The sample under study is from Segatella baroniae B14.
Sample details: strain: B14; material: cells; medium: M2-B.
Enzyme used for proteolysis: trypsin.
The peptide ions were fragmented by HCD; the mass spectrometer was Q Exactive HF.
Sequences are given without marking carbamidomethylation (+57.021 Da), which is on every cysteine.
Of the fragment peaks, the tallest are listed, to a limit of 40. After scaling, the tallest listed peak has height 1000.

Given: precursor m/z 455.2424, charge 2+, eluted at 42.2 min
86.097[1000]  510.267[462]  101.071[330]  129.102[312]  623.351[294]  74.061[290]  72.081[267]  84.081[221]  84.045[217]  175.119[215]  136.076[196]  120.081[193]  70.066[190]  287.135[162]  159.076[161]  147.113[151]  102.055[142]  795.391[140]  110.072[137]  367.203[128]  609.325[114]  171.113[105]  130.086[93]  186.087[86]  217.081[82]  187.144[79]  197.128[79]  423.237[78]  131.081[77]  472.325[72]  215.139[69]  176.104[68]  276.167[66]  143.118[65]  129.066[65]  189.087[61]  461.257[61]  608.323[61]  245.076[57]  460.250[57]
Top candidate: TGQISFTR
Probability: 0.99
Also possible: nothing close
Molecular formula: C39H64N12O13
Theoretical neutral mass: 908.4716 Da
Mass error: -1.5 ppm
Explained intensity: 56%
Backbone bonds with an ion: 6 of 7
Taxon: Segatella baroniae
Peak annotations:
ion	m/z
a(1)	74.061
imm(Q-NH3)	84.045
imm(L/I)	86.097
imm(Q)	101.071
imm(F)	120.081
a(2)	131.081
b(2)	159.076
y(1)	175.119
GQ internal	186.087
y(2)	276.167
b(3)	287.135
y(6)-H2O^2	367.203
y(3)	423.237
y(4)	510.267
y(5)	623.351